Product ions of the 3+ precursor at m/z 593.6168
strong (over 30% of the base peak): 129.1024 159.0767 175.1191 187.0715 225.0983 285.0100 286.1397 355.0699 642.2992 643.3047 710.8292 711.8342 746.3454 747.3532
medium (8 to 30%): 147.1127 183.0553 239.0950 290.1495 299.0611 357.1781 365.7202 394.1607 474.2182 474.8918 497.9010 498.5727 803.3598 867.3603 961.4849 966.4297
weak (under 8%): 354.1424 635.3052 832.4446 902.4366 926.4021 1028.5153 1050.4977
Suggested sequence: DAVAHCHEADRNTALR, probability 0.90
Modified residues: none; Monoisotopic mass: 1777.8278 Da; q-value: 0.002; Protein's organism: Mus musculus; Stretches of unproven order: D1-A2, C6-D10, R11-L15
Peak identities: 159.0767 [a(2)], 175.1191 [y(1)], 187.0715 [b(2)], 286.1397 [b(3)], 357.1781 [b(4)], 365.7202 [y(6)(2+)], 498.5727 [y(13)(3+)], 643.3047 [y(11)(2+)], 711.8342 [y(12)(2+)], 747.3532 [y(13)(2+)], 1028.5153 [y(9)-NH3]

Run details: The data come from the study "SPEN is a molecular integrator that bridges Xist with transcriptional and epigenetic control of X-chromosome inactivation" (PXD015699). Species: Mus musculus. Sample conditions: material: nuclear extract; extract: GFP-trap immunoprecipitate. Digestion protease: trypsin. Spectra from Q Exactive HF-X, fragmentation method HCD.